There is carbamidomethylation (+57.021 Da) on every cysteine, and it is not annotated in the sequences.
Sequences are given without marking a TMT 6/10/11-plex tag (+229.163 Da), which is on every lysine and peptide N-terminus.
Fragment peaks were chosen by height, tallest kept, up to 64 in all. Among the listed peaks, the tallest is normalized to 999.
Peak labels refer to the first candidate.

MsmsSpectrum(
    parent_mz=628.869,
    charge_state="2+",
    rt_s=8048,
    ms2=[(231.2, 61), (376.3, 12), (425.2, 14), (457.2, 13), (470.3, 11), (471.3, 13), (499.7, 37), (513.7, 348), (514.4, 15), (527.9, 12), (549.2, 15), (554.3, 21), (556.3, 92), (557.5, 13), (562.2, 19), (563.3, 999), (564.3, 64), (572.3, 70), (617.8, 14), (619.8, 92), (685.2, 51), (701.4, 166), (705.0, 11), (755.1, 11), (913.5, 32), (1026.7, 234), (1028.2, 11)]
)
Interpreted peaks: y2 (231.2); y5 (556.3); y6 (685.2); b4 (572.3); b5 (701.4); b7 (913.5); b8 (1026.7); b4-H2O (554.3); prec-H2O 2+ (619.8)
Leading candidate: SVGVEPDIVL
Confidence in the match: probable, 90%
Calculated monoisotopic mass: 1255.7227 Da
Matched intensity: 33%
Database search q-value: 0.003
Protein: Narbonolide/10-deoxymethynolide synthase PikA1 (PAPYR_8948, A0ABQ8U9J5)
Observed mass: 1255.723 Da
Peptide ends: one end was not made by the enzyme

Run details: The biological source of the sample is Paratrimastix pyriformis. Conditions of this sample: material: cells; tmt channels: differential centrifugation subcellular fractions (LOPIT). Proteins were digested with trypsin. Data were collected with CID fragmentation on Orbitrap Fusion. MS2 resolution: low (0.5 m/z tolerance).